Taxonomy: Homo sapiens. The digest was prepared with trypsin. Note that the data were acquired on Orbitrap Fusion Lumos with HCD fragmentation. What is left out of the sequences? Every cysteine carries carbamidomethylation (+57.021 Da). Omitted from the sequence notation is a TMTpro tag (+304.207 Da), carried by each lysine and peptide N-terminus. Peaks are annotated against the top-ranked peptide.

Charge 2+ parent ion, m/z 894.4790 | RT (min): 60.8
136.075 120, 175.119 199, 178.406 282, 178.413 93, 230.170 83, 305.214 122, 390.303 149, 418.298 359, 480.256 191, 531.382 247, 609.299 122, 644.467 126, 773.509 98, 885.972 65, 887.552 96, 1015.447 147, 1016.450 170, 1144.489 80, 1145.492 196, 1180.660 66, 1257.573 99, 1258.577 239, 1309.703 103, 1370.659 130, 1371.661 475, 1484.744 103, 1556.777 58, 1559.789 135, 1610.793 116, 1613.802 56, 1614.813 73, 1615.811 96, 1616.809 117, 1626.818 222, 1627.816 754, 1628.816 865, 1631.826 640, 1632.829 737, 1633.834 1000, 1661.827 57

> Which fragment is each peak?
175.119 is y1, 480.256 is y4, 609.299 is y5, 1015.447 is y8, 1144.489 is y9, 1257.573 is y10, 1370.659 is y11, 418.298 is b1, 531.382 is b2, 644.467 is b3, 773.509 is b4, 887.552 is b5, 390.303 is a1, 885.972 is p-NH3^2, 136.075 is imm(Y), 305.214 is cleaved tag, 1016.450 is y8 iso1

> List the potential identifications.
LLLENYEEYAAR
P(correct): 0.99

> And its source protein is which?
Ubiquitin-conjugating enzyme E2 S (UBE2S, Q16763), residues 136 to 147.